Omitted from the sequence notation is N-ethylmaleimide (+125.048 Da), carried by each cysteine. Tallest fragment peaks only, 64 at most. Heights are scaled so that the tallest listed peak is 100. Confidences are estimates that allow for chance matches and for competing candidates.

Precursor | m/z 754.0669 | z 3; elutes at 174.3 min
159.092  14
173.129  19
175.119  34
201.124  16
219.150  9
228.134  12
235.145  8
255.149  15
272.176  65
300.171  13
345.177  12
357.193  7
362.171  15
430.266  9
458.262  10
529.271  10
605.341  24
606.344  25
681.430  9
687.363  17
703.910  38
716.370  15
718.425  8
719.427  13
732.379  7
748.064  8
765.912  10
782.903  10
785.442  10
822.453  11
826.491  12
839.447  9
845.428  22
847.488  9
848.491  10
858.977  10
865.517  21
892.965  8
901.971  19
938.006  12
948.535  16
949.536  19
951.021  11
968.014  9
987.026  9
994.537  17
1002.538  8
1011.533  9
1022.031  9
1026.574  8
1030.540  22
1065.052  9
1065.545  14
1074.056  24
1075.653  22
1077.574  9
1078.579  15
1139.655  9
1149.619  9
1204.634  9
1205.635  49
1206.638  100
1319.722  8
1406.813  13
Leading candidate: ISSGLLTVAVFDREVNCRR (fairly high, 90%)
Elemental formula: C97H162N30O30S; Calculated mass: 2259.1794 Da; Precursor error: -0.2 ppm; Intensity explained: 30%; Protein match: Tubulin-specific chaperone D (Tbcd, Q9VQ78); Organism: Drosophila melanogaster; Residues whose order the peaks leave open: T7-D12, R13-R18
Assigned peaks:
| m/z | ion |
|---|---|
| 175.119 | y1 |
| 529.271 | y7^2+ |
| 845.428 | y13^2+ |
| 901.971 | y14^2+ |
| 987.026 | y16^2+ |
| 1030.540 | y17^2+ |
| 687.363 | y17^3+ |
| 1074.056 | y18^2+ |
| 716.370 | y18^3+ |
| 201.124 | b2 |
| 345.177 | b4 |
| 458.262 | b5 |
| 892.965 | y14-18^2+ |
| 1022.031 | y17-17^2+ |
| 1065.052 | y18-18^2+ |
| 1065.545 | y18-17^2+ |
| 785.442 | b15-18^2+ |
| 173.129 | a2 |
| 430.266 | a5 |
| 748.064 | precursor-18^3+ |
| 362.171 | int VFD |

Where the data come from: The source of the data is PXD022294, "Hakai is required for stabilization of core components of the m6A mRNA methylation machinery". Sample origin: Drosophila melanogaster. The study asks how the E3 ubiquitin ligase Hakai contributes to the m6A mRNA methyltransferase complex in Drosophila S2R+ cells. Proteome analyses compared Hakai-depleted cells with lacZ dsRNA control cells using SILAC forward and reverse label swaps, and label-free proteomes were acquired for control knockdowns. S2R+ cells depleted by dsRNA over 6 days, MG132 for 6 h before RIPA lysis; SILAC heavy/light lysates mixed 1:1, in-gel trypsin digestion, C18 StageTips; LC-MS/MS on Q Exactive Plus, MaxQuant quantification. The sample: strain: S2R+; material: cells; genotype: control knockdown (lacZ dsRNA). Protease for the digest: trypsin. The instrument in this experiment was Q Exactive Plus; ions were fragmented by HCD.